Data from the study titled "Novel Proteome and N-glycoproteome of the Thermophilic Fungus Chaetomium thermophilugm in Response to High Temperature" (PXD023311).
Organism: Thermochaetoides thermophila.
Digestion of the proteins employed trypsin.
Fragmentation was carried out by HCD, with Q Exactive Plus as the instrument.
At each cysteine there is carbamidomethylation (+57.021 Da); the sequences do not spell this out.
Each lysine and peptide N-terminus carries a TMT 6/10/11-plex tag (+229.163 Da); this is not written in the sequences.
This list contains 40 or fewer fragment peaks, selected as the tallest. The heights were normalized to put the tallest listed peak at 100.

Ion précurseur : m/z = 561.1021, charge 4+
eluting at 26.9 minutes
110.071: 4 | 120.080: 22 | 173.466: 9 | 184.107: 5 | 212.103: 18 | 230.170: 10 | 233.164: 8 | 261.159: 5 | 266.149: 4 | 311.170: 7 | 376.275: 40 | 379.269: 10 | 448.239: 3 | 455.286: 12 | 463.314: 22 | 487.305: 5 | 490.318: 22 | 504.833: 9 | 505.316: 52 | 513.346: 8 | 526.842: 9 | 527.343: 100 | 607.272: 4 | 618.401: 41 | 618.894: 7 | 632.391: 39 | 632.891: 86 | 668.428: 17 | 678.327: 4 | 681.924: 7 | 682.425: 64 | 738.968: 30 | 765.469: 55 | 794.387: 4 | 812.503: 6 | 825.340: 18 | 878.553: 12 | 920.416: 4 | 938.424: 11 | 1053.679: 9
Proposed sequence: GKLPAQPNVLFLEK
Probability correct: 0.99
PTMs: only the fixed ones | Calculated monoisotopic mass: 2240.3865 Da | Precursor error: -3.2 ppm | Matched intensity: 76% | Backbone bonds with an ion: 9 of 13 | Source protein: L-ornithine N(5)-monooxygenase [NAD(P)H] (CTHT_0021170, G0S8B7) | Residues whose order the peaks leave open: G1-L3, P4-A5, P7-N8
Ion assignments: imm F (120.08), internal PN-CO (184.11), internal PN (212.10), intact tag (230.17), internal LF-CO (233.16), internal LF (261.16), internal PNV (311.17), y1 (376.28), b3^2 (379.27), b5^2 (463.31), y2-H2O (487.31), y2 (505.32), b6^2 (527.34), y3 (618.40), b8^2 (632.89), b9^2 (682.43), b10^2 (738.97), y4 (765.47), b11^2 (812.50), y5 (878.55), b6 (1053.68)